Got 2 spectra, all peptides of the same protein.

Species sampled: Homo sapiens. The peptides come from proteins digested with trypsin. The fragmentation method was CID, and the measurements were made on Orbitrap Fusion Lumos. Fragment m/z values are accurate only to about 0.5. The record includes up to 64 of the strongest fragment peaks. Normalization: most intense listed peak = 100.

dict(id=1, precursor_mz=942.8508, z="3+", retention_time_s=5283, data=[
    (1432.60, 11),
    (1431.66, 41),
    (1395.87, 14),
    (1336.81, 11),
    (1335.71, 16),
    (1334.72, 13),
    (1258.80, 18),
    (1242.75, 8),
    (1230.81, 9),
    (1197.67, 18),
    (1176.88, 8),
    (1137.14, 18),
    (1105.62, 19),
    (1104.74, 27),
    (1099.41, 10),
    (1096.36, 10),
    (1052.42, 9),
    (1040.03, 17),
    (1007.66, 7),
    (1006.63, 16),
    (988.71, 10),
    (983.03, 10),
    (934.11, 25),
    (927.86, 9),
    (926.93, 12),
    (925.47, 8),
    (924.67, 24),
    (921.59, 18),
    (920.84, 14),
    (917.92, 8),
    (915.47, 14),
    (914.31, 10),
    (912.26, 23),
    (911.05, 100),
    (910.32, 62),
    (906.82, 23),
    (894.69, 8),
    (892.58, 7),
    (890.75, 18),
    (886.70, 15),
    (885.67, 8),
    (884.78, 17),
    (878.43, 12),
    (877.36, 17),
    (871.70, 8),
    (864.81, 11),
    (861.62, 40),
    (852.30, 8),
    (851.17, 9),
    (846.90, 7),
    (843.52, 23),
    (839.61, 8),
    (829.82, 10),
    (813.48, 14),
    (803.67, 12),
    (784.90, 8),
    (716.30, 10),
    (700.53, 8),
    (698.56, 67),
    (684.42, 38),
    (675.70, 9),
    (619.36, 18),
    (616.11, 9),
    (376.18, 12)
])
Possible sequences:
1. (tmt)-IK(tmt)LPQGYHPNDVEEEWGK(tmt) (99%)
Fragment matches: 376.18 (y(1)+) | 619.36 (y(3)+) | 698.56 (b(8)++) | 700.53 (b(2)+) | 716.30 (y(10)++) | 784.90 (y(11)++) | 813.48 (b(3)+) | 861.62 (b(11)++) | 877.36 (y(5)+) | 892.58 (b(4)-H2O+) | 911.05 (b(12)++) | 1006.63 (y(6)+) | 1040.03 (b(14)++) | 1104.74 (b(15)++) | 1197.67 (b(16)++) | 1230.81 (a(7)+) | 1242.75 (y(17)++) | 1258.80 (b(7)+) | 1334.72 (y(9)+) | 1395.87 (b(8)+) | 1431.66 (y(10)+) | 1432.60 (y(10)+ isotope)

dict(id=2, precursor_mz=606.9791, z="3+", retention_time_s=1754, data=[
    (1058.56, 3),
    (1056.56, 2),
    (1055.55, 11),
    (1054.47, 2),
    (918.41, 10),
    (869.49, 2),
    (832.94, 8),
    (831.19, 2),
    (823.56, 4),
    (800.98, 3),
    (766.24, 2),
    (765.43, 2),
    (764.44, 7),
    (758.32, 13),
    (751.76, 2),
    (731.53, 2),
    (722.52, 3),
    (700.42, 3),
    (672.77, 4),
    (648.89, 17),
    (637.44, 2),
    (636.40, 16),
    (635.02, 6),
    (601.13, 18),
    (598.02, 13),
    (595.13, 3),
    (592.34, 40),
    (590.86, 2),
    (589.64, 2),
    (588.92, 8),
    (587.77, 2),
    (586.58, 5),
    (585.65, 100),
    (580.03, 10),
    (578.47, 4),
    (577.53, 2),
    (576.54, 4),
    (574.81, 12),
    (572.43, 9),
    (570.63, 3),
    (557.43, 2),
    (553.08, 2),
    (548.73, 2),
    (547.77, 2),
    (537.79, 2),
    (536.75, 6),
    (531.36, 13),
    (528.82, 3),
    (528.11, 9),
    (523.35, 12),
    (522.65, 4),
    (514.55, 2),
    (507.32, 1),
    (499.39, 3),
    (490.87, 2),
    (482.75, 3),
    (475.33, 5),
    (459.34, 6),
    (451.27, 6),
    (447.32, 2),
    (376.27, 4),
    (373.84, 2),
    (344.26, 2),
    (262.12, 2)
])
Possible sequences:
1. (tmt)-SSAPGEC(cam)HQIM(ox)K(tmt) (99%)
Fragment matches: 475.33 (b(3)+) | 523.35 (y(2)+) | 528.11 (b(8)++) | 531.36 (y(6)++) | 572.43 (b(4)+) | 592.34 (b(9)++) | 601.13 (precursor-H2O+++) | 636.40 (y(3)+) | 637.44 (y(3)+ isotope) | 648.89 (b(10)++) | 672.77 (y(9)++) | 722.52 (b(11)++) | 758.32 (b(6)+) | 764.44 (y(4)+) | 765.43 (y(4)+ isotope) | 918.41 (b(7)+) | 1055.55 (b(8)+) | 1056.56 (b(8)+ isotope)

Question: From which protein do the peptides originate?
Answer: Microtubule-actin cross-linking factor 1, isoforms 1/2/3/4/5 (MACF1, Q9UPN3).